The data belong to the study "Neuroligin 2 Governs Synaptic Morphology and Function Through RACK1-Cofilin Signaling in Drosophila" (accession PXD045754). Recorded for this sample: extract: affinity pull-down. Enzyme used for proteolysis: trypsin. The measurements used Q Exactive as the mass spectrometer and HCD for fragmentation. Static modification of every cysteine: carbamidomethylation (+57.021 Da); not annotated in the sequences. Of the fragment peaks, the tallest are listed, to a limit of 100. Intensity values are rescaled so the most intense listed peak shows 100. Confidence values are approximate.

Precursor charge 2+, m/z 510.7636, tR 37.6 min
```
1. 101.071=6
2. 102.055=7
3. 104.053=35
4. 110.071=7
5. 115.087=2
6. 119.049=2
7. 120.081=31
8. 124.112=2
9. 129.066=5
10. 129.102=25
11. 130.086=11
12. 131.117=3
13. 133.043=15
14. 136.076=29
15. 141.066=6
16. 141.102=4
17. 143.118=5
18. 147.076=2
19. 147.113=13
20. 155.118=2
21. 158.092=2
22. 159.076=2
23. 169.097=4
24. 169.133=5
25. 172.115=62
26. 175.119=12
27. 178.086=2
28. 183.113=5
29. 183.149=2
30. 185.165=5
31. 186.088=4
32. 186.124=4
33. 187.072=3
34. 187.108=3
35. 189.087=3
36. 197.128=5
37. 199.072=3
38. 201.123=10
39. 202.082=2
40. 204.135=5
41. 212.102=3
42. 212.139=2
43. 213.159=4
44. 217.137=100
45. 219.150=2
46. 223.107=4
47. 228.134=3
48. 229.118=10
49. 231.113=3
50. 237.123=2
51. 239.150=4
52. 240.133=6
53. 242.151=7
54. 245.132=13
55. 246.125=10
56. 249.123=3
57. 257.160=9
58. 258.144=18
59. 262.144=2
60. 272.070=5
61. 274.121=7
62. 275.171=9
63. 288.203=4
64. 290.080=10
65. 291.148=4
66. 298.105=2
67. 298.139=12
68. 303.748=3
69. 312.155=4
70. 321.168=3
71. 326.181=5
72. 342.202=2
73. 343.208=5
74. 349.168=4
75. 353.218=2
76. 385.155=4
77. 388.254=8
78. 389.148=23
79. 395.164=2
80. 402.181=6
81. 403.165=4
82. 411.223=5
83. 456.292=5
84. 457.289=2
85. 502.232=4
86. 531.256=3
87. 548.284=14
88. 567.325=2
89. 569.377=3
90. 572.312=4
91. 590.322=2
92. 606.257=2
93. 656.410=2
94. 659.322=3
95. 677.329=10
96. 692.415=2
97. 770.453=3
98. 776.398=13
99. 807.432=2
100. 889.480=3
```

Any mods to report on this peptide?
No.

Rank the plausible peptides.
MIVECLQK
Confidence: high, 99%

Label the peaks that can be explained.
ion	m/z
a2	217.14
immonium M	104.05
y1-H2O	129.10
VEC internal	389.15
y2-NH3	258.14
immonium C(cam)	133.04
y4	548.28
y1	147.11
y6	776.40
b2	245.13
y1-NH3	130.09
y5	677.33
y2-H2O	257.16
y2	275.17
y3	388.25
immonium E	102.06
immonium Q	101.07
CLQ internal	402.18
ECL internal	403.17
ECL-H2O internal	385.16
IVEC internal	502.23
y5-H2O	659.32
y7	889.48
y4-NH3	531.26
IVE internal	342.20

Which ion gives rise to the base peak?
The peak at m/z 217.137 comes from a2, that is, the first 2 residues (MI), charge 1+, minus CO.